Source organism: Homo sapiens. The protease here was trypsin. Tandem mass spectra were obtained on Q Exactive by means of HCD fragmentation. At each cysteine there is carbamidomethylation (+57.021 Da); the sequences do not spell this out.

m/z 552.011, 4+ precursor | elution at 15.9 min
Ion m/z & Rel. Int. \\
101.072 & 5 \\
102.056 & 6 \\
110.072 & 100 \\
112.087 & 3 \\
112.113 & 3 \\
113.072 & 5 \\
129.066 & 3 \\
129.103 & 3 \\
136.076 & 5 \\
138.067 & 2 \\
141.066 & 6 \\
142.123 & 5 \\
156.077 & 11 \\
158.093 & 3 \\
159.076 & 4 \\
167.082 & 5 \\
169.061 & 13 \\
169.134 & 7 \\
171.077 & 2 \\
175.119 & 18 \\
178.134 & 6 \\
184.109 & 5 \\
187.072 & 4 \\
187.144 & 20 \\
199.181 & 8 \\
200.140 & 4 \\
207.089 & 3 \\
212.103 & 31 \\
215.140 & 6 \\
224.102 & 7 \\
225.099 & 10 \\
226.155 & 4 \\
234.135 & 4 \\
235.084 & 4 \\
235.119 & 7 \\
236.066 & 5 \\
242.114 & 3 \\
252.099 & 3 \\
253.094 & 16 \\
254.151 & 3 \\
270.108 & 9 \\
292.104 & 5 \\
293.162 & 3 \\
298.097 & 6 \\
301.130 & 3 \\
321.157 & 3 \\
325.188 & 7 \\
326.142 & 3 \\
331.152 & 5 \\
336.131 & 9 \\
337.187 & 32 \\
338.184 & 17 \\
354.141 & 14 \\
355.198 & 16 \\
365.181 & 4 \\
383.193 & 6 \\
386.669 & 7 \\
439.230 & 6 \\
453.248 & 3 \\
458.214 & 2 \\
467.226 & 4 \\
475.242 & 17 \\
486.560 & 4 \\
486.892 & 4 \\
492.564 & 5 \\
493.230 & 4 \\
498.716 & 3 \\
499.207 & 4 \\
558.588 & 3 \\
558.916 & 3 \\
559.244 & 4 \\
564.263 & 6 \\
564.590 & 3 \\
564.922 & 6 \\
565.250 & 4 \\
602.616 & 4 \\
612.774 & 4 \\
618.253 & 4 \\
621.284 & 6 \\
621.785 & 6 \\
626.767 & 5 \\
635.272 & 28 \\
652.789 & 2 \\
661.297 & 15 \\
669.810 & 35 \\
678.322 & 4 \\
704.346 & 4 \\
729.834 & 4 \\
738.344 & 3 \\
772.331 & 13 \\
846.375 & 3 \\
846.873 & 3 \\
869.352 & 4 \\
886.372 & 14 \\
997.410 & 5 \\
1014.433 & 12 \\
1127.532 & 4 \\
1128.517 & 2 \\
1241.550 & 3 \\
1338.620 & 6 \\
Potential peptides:
1. EGTLITDHPNIQNHCHYR - high, 99%
Molecular formula: C93H141N31O30S | Monoisotopic mass: 2204.0181 Da | Bonds covered: 13 of 17 | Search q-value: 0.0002 | Protein match: Disintegrin and metalloproteinase domain-containing protein 9 (ADAM9, Q13443)
Fragment annotation: 110.072 -> immonium H, 669.810 -> y10 2+, 212.103 -> int. PN, 635.272 -> y4, 187.144 -> int. TL-CO, 175.119 -> y1, 338.184 -> y2, 475.242 -> y3, 253.094 -> int. DH, 661.297 -> y10-NH3 2+, 354.141 -> int. TDH, 886.372 -> y6, 169.061 -> b2-H2O, 772.331 -> y5, 1014.433 -> y7, 225.099 -> int. DH-CO, 336.131 -> int. TDH-H2O, 270.108 -> b3-H2O, 325.188 -> int. PNI, 235.119 -> int. HP, 386.669 -> y5 2+, 564.263 -> y8 2+, 1338.620 -> y10, 621.785 -> y9 2+ isotope, 102.056 -> a1, 621.284 -> y9 2+, 298.097 -> int. HC, 215.140 -> int. TL, 564.922 -> y13 3+ isotope, 383.193 -> b4-H2O, 492.564 -> y11 3+, 101.072 -> immonium Q, 136.076 -> immonium Y, 997.410 -> y7-NH3, 184.109 -> int. PN-CO, 612.774 -> y9-NH3 2+, 159.076 -> a2, 187.072 -> b2, 499.207 -> y7-NH3 2+, 704.346 -> int. PNIQNH, 467.226 -> int. ITDH, 869.352 -> y6-NH3, 112.087 -> immonium R-NH3, 453.248 -> int. PNIQ, 846.873 -> y13 2+ isotope, 564.590 -> y13 3+, 738.344 -> y11 2+, 301.130 -> int. HY, 158.093 -> y1-NH3, 321.157 -> y2-NH3, 846.375 -> y13 2+, 1241.550 -> y9, 458.214 -> y3-NH3